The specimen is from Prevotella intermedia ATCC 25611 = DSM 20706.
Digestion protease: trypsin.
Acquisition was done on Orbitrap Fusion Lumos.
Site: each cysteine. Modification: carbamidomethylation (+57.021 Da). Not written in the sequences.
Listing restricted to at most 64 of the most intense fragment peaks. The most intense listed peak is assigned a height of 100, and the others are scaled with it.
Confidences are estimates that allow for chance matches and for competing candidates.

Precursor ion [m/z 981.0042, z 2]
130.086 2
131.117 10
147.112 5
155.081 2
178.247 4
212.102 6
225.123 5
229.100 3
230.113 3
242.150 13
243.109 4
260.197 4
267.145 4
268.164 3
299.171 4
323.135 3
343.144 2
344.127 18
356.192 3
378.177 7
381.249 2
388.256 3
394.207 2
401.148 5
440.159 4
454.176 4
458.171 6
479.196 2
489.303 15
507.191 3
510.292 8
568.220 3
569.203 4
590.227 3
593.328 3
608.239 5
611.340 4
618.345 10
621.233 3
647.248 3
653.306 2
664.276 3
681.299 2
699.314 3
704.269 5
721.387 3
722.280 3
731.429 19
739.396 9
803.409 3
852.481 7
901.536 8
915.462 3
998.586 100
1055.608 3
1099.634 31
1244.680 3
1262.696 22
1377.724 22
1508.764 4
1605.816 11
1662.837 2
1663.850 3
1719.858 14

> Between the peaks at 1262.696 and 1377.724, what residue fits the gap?
Gap 115.028: aspartate (D), residue mass 115.027.

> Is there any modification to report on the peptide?
No modification to report.

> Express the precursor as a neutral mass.
A neutral mass of 1959.994 Da follows from (m/z − 1.00728) × 2.

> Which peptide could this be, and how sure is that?
#1 LQGGPMDYTPGILETQLK (99%)

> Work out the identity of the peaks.
y1-NH3 130.09, y1 147.11, int(GP) 155.08, int(GGP) 212.10, b2-NH3 225.12, int(PM) 229.10, int(TQ) 230.11, b2 242.15, int(QGG) 243.11, y2 260.20, int(PGI) 268.16, b3 299.17, int(GGPM) 343.14, int(PMD) 344.13, b4 356.19, int(PGIL) 381.25, y3 388.26, int(GPMD) 401.15, y4 489.30, int(PMDY) 507.19, int(PGILE) 510.29, int(PMDYT) 608.24, int(PGILET) 611.34, y5 618.35, b7-H2O 681.30, b7 699.31, y6 731.43, y14(2+) 803.41, y8 901.54, y17-H2O(2+) 915.46, y9 998.59, y10 1099.63, y11-H2O 1244.68, y11 1262.70, y12 1377.72, y13 1508.76, y14 1605.82, y15 1662.84, y15 isotope 1663.85, y16 1719.86

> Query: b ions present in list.
b2, b3, b4 and b7.

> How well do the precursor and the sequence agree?
Calculated m/z: 981.0061; error: -1.9 ppm.